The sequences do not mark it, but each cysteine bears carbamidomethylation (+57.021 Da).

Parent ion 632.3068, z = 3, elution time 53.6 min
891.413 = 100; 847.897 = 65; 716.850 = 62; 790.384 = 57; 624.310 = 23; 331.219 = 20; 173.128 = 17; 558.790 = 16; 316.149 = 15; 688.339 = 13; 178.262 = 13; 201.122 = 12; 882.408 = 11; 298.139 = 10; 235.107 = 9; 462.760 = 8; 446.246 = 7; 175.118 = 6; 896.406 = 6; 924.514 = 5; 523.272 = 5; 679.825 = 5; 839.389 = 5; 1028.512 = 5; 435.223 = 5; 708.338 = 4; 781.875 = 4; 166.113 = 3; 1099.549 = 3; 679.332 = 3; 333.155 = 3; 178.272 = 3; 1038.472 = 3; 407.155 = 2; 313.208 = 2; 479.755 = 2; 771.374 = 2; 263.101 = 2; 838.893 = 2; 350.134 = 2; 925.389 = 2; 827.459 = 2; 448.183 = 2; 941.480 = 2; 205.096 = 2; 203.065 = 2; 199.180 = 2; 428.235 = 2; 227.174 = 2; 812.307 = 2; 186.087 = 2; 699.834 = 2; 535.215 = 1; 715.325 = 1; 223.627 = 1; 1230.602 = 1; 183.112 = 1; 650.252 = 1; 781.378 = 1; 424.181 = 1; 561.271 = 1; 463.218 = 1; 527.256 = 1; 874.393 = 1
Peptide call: ISDFGQMASGLNIDDRR (very high, 99%)
Modifications: none; Formula: C78H127N25O28S; Mass error: -0.9 ppm; Intensity explained: 90%; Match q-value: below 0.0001; From protein: Microtubule-associated protein (MAP2, A0A8I5R684); Position in protein: 1132-1148; Order not fixed by the main ion series: G10-I13
Fragment ions: 166.11: y2^2, 173.13: a2, 175.12: y1, 183.11: b2-H2O, 186.09: internal-GQ, 201.12: b2, 203.07: internal-SD, 205.10: internal-FG, 223.63: y3^2, 235.11: internal-DF-CO, 263.10: internal-DF, 298.14: b3-H2O, 313.21: y2-H2O, 316.15: b3, 331.22: y2, 333.16: internal-FGQ, 350.13: internal-SDF, 407.16: internal-SDFG, 428.24: y3-H2O, 435.22: a4, 446.25: y3, 448.18: internal-DFGQ, 463.22: b4, 479.76: y8^2, 523.27: y9^2, 527.26: y14^3, 558.79: y10^2, 561.27: y4, 624.31: y11^2, 679.33: y12-H2O^2, 679.83: y12-NH3^2, 688.34: y12^2, 708.34: y13-NH3^2, 716.85: y13^2, 771.37: y6-NH3, 781.38: y14-H2O^2, 781.88: y14-NH3^2, 790.38: y14^2, 838.89: y15-H2O^2, 839.39: y15-NH3^2, 847.90: y15^2, 882.41: y16-H2O^2, 891.41: y16^2, 941.48: y8-NH3, 1028.51: y9-NH3, 1099.55: y10-NH3

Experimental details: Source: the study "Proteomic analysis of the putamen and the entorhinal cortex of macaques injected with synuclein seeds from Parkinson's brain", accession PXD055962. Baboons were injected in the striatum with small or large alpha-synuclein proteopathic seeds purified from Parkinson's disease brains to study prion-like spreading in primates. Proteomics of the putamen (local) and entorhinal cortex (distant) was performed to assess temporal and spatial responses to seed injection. The sample: organism: Papio (baboon). The digesting enzyme was trypsin. Instrument: Orbitrap Fusion Lumos; fragmentation: HCD.